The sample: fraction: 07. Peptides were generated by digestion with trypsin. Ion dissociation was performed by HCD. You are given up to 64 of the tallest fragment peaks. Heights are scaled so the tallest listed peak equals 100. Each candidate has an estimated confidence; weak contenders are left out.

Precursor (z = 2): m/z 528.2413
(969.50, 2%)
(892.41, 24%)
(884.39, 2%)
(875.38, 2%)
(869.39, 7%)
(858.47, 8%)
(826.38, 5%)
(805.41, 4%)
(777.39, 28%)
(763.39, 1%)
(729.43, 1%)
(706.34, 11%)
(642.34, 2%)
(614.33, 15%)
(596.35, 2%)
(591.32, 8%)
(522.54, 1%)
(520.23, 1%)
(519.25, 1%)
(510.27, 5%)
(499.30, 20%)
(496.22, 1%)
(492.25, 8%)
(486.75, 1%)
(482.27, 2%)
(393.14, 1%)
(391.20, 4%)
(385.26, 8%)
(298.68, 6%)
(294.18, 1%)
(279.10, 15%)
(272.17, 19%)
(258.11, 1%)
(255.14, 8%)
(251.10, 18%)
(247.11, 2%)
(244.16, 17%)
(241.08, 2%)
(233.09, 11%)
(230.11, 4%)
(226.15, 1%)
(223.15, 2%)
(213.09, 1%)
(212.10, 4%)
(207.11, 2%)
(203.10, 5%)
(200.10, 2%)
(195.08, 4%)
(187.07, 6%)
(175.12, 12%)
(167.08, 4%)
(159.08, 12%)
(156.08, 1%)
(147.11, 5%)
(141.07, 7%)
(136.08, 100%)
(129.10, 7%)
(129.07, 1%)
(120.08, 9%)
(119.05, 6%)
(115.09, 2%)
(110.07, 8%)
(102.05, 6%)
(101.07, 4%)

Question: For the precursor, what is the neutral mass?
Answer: Computed: 1054.468 Da. Method: (m/z − 1.00728) × 2.

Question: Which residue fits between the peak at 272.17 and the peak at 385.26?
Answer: Measured gap 113.09 versus residue mass 113.08: a match to leucine or isoleucine (L/I).

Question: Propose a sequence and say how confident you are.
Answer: YDYDNLPR
Est. probability: 0.99

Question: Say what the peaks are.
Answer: [(136.08, "immonium Y"), (175.12, "y1"), (251.10, "a2"), (255.14, "y2-17"), (272.17, "y2"), (279.10, "b2"), (385.26, "y3"), (393.14, "internal YDN"), (482.27, "y4-17"), (499.30, "y4"), (614.33, "y5"), (777.39, "y6"), (875.38, "y7-17"), (892.41, "y7")]

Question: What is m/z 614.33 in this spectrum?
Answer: The annotation at m/z 614.33 is y5, which stands for the last 5 residues (DNLPR), charge 1+.

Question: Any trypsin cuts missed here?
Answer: None present.